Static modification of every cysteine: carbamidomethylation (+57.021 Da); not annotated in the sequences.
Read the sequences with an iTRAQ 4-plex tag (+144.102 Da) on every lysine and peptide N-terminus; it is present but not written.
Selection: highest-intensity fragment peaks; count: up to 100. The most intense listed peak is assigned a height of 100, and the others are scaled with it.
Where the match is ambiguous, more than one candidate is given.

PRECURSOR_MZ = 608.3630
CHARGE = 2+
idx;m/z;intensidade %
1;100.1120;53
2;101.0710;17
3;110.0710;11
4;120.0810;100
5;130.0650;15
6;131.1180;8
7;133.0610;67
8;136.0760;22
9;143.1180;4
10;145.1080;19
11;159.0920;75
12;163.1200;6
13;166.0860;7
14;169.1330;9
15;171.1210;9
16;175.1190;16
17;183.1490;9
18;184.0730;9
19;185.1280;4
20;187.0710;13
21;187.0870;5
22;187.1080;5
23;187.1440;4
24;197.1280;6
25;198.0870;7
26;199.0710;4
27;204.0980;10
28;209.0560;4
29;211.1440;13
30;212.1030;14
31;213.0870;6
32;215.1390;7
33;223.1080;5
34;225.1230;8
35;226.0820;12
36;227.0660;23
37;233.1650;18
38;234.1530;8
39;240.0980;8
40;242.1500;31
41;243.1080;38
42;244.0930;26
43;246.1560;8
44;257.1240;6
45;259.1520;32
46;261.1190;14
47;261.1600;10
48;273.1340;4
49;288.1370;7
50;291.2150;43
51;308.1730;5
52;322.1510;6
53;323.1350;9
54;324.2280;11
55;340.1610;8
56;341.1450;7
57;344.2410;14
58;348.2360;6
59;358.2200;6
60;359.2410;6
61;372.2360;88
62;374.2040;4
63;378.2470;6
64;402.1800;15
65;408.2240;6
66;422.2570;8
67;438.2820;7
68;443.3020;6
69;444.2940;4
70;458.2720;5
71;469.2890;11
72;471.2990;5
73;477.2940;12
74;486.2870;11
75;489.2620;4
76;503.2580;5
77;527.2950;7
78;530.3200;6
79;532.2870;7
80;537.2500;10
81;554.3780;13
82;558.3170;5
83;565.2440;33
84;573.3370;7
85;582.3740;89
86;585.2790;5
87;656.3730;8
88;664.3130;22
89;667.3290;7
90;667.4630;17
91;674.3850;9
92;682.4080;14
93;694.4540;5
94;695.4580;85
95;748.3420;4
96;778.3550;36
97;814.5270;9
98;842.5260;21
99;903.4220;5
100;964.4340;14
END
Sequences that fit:
* NIPLLFLQN 0.99
Mods: only the fixed ones; Monoisotopic mass: 1214.7145 Da; Mass error: -2.5 ppm; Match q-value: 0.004; Source protein: Methylcrotonoyl-CoA carboxylase beta chain, mitochondrial (Mccc2, Q3ULD5); Residues: 395-403; Protein's organism: Mus musculus; Cleavage: one end was not made by the enzyme
Peak identities: 101.0710 is immonium Q; 120.0810 is immonium F; 133.0610 is y(1); 145.1080 is whole tag; 243.1080 is y(2)-H2O; 244.0930 is y(2)-NH3; 259.1520 is b(1); 261.1190 is y(2); 324.2280 is int IPL; 344.2410 is a(2); 372.2360 is b(2); 374.2040 is y(3); 469.2890 is b(3); 471.2990 is int PLLF; 503.2580 is y(4)-H2O; 554.3780 is a(4); 582.3740 is b(4); 667.4630 is a(5); 695.4580 is b(5); 814.5270 is a(6); 842.5260 is b(6)

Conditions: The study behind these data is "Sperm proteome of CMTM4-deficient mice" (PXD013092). This one is from Mus musculus. Experimental condition: material: sperm; itraq mix: Cmtm4 knockout and wild type. Digestion of the proteins employed trypsin. Mass spectrometer used: Q Exactive.